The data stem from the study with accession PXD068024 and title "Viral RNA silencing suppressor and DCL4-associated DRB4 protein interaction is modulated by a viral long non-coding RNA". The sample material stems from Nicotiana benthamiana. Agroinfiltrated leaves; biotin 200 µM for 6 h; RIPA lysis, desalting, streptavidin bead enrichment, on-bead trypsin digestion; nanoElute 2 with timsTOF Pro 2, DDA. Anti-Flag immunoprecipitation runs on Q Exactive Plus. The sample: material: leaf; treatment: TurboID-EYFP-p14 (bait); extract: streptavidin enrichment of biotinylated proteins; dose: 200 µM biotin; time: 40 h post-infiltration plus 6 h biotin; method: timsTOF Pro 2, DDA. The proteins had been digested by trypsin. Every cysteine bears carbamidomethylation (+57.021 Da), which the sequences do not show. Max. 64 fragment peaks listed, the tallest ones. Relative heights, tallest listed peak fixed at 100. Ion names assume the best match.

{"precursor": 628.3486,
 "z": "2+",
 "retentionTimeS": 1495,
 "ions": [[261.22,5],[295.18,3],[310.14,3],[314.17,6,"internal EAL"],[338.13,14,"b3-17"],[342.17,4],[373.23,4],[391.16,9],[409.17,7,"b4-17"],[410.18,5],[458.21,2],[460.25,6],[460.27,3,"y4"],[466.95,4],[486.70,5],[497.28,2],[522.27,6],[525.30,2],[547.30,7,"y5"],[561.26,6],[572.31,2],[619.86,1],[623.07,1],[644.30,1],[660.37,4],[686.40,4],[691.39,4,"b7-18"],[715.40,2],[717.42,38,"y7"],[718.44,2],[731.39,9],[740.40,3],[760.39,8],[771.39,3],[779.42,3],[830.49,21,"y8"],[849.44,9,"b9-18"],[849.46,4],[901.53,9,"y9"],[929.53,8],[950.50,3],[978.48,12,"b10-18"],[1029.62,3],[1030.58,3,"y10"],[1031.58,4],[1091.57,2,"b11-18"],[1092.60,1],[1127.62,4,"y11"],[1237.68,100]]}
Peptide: QPEALGISAELK
Posterior probability: 0.99
Chemical formula: C55H94N14O19 | Calculated monoisotopic mass: 1254.6820 Da | Error: +0.5 ppm | Matched intensity: 37% | Cleavages seen: 7 of 11 | Residues the ladder does not order: G6-I7, A9-K12